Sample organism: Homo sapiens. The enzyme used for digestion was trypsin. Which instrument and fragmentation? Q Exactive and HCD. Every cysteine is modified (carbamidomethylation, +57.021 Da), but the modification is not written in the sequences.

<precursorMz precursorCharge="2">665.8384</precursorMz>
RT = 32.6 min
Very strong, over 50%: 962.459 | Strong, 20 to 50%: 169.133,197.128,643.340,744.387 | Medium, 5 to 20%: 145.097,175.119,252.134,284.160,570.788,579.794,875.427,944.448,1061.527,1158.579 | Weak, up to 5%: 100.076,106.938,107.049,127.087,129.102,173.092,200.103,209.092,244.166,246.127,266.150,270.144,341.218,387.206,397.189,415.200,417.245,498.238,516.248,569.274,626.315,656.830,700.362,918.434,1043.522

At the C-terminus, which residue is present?
The residue is arginine (R).

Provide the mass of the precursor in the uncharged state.
Mass (neutral) 1329.662 Da, computed as (m/z − 1.00728) × 2.

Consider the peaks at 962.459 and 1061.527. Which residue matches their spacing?
The gap equals 99.068 and corresponds to valine (V), which has a residue mass of 99.068.

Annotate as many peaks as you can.
a2 145.097, int. PV-28 169.133, b2 173.092, y1 175.119, int. PV 197.128, b3-18 252.134, int. PVS-18 266.150, b3 270.144, int. PVS 284.160, int. PVSM 415.200, y3 417.245, int. PVSMT 516.248, b6-18 569.274, y10-18^2 570.788, y10^2 579.794, y5-17 626.315, y5 643.340, precursor-18^2 656.830, y6 744.387, y7 875.427, y8-18 944.448, y8 962.459, y9-18 1043.522, y9 1061.527, y10 1158.579

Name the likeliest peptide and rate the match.
ATPVSMTPEIER (99%)

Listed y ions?
y1, y3, y5, y6, y7, y8, y9 and y10.

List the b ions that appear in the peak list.
b2 and b3.

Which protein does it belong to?
Nebulette (NEBL, O76041), residues 664 to 675.